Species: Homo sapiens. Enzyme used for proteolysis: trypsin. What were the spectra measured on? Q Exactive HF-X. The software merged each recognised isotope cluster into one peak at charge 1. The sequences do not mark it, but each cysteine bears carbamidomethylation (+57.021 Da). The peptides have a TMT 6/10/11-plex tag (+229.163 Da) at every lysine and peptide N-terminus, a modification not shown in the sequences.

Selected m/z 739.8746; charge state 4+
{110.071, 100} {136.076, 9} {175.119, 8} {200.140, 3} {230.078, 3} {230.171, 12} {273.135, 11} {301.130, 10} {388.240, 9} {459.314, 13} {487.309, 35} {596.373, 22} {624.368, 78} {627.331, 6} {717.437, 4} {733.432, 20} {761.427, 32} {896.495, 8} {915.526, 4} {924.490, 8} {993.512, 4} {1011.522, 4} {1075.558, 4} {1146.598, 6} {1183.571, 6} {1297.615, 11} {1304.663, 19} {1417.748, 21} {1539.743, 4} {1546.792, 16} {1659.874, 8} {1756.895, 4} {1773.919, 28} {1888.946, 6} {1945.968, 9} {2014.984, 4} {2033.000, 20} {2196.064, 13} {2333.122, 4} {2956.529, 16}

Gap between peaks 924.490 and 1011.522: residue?
The step is 87.032; serine (S) has residue mass 87.032 and matches it.

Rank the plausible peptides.
1) TGVHHYSGN[Deamidated]NIELGTACGKYYR, 0.95

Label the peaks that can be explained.
110.071 = imm(H) | 136.076 = imm(Y) | 175.119 = y1 | 230.078 = int N[Deamidated]N | 230.171 = intact tag | 273.135 = int HY-CO | 301.130 = int HY | 388.240 = b2 | 459.314 = a3 | 487.309 = b3 | 596.373 = a4 | 624.368 = b4 | 733.432 = a5 | 761.427 = b5 | 896.495 = a6 | 915.526 = y5 | 924.490 = b6 | 993.512 = b7-H2O | 1011.522 = b7 | 1075.558 = y6 | 1146.598 = y7 | 1183.571 = b9 | 1297.615 = b10 | 1304.663 = y9 | 1417.748 = y10 | 1539.743 = b12 | 1546.792 = y11 | 1659.874 = y12 | 1756.895 = y13-NH3 | 1773.919 = y13 | 1888.946 = y14 | 1945.968 = y15 | 2014.984 = y16-H2O | 2033.000 = y16 | 2196.064 = y17 | 2333.122 = y18